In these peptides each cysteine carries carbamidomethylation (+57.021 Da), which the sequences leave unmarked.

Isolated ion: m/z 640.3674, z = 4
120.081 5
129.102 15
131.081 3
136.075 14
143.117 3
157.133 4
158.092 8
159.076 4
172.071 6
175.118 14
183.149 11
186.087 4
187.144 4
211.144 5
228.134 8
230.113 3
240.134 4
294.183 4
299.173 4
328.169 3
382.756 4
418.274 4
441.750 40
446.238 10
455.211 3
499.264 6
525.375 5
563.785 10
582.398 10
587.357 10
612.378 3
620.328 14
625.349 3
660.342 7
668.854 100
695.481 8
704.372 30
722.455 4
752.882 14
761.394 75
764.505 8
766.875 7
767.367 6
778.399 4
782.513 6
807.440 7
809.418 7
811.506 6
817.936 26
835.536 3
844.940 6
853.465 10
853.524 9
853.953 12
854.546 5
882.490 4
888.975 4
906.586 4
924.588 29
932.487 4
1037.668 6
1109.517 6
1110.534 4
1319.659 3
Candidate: KILGLGLSAALNAPIEDTRFGVFR, probability 99%
Theoretical neutral mass: 2557.4380 Da | Mass error: +1.0 ppm | Matched intensity: 77% | Backbone bonds with an ion: 14 of 23 | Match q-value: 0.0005 | Species: Legionella pneumophila
Fragment annotation:
ion	m/z
y11++	668.854
y13++	761.394
y7++	441.750
y12++	704.372
b10	924.588
y14++	817.936
y10++	620.328
y13-NH3++	752.882
y1	175.118
internal-PI-CO	183.149
y9++	563.785
y11+++	446.238
b6	582.398
b7	695.481
y1-NH3	158.092
internal-LN	228.134
b8-H2O	764.505
y11-NH3++	660.342
y14-NH3++	809.418
y8++	499.264
b8	782.513
b11	1037.668
y15-NH3++	844.940
internal-PI	211.144
Imm-F	120.081
b5	525.375
b8-H2O++	382.756
y7	882.490
y17++	932.487
internal-SA	159.076
internal-NA	186.087
y16++	888.975
b9-H2O++	418.274
internal-ALN	299.173
internal-PIED	455.211
b9-H2O	835.536
y5	625.349
internal-SA-CO	131.081
internal-SAA	230.113

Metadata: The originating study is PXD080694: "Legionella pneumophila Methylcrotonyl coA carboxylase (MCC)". The study's record names Legionella pneumophila subsp. pneumophila and Legionella pneumophila subsp. pneumophila str. Philadelphia 1. Conditions of this sample: strain: Philadelphia 1 (ATCC 33152); extract: StrepXT affinity purification, SDS-PAGE gel band. Protein digestion was performed with trypsin. The experiment used Orbitrap Exploris 240 as its mass spectrometer.